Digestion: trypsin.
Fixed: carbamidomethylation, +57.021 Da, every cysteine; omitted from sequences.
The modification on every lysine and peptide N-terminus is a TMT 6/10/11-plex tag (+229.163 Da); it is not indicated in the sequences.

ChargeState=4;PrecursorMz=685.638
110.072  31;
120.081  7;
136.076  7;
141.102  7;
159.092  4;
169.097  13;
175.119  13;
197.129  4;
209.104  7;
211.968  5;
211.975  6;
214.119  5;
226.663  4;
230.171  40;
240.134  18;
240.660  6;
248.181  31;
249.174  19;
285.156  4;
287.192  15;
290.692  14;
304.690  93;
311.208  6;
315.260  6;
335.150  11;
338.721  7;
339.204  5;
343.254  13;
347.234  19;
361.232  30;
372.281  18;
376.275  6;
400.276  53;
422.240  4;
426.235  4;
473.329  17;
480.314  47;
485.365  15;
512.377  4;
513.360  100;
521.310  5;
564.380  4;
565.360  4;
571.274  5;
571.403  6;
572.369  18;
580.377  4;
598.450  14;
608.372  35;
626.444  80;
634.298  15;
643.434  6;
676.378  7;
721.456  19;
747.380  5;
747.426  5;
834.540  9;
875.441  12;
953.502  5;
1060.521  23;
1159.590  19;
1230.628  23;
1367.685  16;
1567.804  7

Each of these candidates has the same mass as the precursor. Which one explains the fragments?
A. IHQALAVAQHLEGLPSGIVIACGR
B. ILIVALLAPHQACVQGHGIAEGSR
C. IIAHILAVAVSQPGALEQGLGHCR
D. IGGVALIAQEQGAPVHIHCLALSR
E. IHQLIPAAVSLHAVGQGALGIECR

Final answer: E, IHQLIPAAVSLHAVGQGALGIECR. Looking at matched b and y ions, we get 6 for A, 2 for B, 3 for C, 3 for D and 19 for E.

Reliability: near certain
Fragment matches:
110.072,Imm-H
141.102,int PA-CO
169.097,int PA
175.119,y1+
209.104,int HA
230.171,intact tag
240.134,int PAA
240.660,b2++
285.156,int VGQ
304.690,b3++
315.260,a1+
335.150,y2+
339.204,int PAAV
343.254,b1+
361.232,b4++
426.235,int PAAVS
480.314,b2+
580.377,a3+
608.372,b3+
634.298,y5+
721.456,b4+
747.380,y6+
834.540,b5+
875.441,y8+
953.502,y19++
1060.521,y10+
1159.590,y11+
1230.628,y12+
1367.685,y13+
1567.804,y15+